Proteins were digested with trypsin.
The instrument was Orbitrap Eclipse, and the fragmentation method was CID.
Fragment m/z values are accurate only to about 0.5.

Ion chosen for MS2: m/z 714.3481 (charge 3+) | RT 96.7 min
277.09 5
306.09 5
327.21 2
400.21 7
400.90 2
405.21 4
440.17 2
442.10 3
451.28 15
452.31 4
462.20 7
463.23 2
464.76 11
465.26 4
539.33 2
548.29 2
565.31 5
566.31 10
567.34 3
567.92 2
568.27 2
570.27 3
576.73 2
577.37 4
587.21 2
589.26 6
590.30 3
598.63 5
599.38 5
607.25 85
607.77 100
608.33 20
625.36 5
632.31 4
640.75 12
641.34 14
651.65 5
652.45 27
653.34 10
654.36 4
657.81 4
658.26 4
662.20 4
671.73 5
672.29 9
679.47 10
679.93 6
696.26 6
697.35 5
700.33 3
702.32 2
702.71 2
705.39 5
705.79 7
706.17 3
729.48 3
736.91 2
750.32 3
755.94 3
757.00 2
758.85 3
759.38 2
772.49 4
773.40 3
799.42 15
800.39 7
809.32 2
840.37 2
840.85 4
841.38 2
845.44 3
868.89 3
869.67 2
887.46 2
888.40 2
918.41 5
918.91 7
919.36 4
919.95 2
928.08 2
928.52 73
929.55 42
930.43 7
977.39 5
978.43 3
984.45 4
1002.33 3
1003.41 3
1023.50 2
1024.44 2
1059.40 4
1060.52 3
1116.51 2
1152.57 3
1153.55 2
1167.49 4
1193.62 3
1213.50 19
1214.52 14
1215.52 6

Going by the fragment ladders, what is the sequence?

Precursor m/z 714.3481 at 3+ works out to 2140.022 Da neutral mass.

y ladder, read from the C-terminal end, beginning with water plus a proton (19.018):
y2 306.09: +287.07 = maybe M + R, or T + W; order not shown
y3 405.21: +99.12 = V
y4 462.20: +56.99 = G
y5 625.36: +163.16 = Y
y7 887.46: +262.10 = maybe D + F, or D + M(+15.99), or M + M, or V + Y; order not shown
y8 1002.33: +114.87 = D
y9 1059.40: +57.07 = G
y10 1116.51: +57.11 = G
y11 1213.50: +96.99 = P
End of the y ladder to MH+: 927.53 = a stretch of undetermined residues

b ladder, starting at 1.007 for a proton, read from the N-terminus:
b2 539.33: +538.32 = maybe A + Y, or F + S, or H + P, or M(+15.99) + S, after taking off the terminal +304.21; order not shown
b3 652.45: +113.12 = L/I
b4 799.42: +146.97 = F
b5 928.52: +129.10 = E

These steps get as far as [gap 538.32]LFEPGGD[gap 262.10]YGV[gap 287.07], leaving the gaps open. Any L could be I.

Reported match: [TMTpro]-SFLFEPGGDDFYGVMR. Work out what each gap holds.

538.32 = [TMTpro]-SF (calculated 538.308)
262.10 = DF (calculated 262.095)
287.07 = MR (calculated 287.142)
Peptide mass: 2140.026 Da (calculated).

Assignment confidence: 99%
Fragment annotation: y2+ at 306.09, y3+ at 405.21, y4+ at 462.20, y4+ M+1 at 463.23, b5++ at 464.76, b2+ at 539.33, y11++ at 607.77, y5+ at 625.36, b3+ at 652.45, b3+ M+1 at 653.34, y12++ at 672.29, b4+ at 799.42, b4+ M+1 at 800.39, y7+ at 887.46, b5+ at 928.52, b5+ M+1 at 929.55, y8+ at 1002.33, y9+ at 1059.40, y9+ M+1 at 1060.52, y10+ at 1116.51, y11+ at 1213.50, y11+ M+1 at 1214.52